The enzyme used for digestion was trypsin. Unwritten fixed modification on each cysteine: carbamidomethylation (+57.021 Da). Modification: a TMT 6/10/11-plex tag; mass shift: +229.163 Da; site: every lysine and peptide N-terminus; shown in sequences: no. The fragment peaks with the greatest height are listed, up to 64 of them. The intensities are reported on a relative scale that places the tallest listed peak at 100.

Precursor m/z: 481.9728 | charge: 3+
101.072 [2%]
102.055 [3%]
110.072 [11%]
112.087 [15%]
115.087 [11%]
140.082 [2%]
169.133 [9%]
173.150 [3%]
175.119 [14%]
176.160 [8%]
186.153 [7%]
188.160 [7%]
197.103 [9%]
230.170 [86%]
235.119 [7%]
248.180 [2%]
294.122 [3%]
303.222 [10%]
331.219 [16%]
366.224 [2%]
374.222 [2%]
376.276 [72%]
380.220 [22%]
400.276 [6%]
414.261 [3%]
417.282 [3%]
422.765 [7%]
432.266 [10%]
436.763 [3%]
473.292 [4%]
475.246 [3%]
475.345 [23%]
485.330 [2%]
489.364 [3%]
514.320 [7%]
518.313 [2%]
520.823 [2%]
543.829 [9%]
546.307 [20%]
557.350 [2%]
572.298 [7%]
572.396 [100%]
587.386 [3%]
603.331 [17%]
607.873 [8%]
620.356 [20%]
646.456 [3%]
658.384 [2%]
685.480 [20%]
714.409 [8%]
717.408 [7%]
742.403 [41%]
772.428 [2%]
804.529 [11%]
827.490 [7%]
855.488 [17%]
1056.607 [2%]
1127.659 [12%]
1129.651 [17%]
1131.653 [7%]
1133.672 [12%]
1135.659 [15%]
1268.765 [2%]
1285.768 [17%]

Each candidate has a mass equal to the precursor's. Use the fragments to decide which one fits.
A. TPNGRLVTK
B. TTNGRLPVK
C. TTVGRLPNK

Choose B, TTNGRLPVK.

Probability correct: 99%
Identified fragments:
| m/z | ion |
|---|---|
| 112.09 | imm(R-17) |
| 230.17 | cleaved tag |
| 303.22 | a1 |
| 331.22 | b1 |
| 376.28 | y1 |
| 380.22 | b5^2+ |
| 432.27 | b2 |
| 436.76 | b6^2+ |
| 475.35 | y2 |
| 518.31 | a3 |
| 546.31 | b3 |
| 557.35 | y8^2+ |
| 572.40 | y3 |
| 603.33 | b4 |
| 685.48 | y4 |
| 742.40 | b5-17 |
| 855.49 | b6-17 |